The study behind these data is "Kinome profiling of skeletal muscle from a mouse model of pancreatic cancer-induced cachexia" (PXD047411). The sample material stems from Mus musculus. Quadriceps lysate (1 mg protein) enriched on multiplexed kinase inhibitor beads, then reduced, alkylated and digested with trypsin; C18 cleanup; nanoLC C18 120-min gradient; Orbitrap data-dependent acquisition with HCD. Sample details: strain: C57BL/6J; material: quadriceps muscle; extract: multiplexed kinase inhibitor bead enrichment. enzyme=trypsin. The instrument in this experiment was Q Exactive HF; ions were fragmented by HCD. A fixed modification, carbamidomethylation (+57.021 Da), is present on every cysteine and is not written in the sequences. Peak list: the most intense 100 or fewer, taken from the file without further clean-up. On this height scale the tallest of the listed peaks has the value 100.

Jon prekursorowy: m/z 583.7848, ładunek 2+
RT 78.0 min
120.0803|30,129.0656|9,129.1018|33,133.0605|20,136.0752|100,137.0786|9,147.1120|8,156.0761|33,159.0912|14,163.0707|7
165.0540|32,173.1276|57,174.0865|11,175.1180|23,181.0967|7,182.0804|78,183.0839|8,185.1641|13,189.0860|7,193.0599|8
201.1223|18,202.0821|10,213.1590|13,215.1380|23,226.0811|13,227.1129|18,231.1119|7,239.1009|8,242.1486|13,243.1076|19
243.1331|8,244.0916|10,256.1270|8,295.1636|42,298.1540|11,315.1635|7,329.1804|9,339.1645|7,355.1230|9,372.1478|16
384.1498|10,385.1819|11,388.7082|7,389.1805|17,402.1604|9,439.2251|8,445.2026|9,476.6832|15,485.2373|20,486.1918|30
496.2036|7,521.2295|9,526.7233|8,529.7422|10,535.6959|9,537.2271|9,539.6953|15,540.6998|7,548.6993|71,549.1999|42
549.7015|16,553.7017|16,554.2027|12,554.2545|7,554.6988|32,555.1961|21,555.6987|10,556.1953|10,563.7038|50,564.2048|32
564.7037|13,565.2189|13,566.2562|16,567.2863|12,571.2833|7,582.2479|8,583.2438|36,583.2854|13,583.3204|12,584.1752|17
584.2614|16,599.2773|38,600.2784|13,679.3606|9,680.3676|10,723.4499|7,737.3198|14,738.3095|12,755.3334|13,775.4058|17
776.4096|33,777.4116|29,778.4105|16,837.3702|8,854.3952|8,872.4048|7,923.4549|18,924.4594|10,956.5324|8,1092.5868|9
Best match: NQENISSVLY
ID confidence: about even, 50%
Alternative assignments: NQENLSSVLY - about even, 50%
Mass alone cannot separate the I and L versions.
Measured neutral mass: 1165.555 Da
Marked peaks (top candidate): 182.0804 -> y1; 295.1636 -> y2; 243.1076 -> b2; 372.1478 -> b3; 486.1918 -> b4; 599.2773 -> b5; 872.4048 -> b8; 226.0811 -> b2-NH3; 355.1230 -> b3-NH3; 755.3334 -> b7-H2O; 854.3952 -> b8-H2O; 571.2833 -> a5; 315.1635 -> internal-NIS; 136.0752 -> Y immonium; 137.0786 -> Y immonium 13C; 183.0839 -> y1 13C; 600.2784 -> b5 13C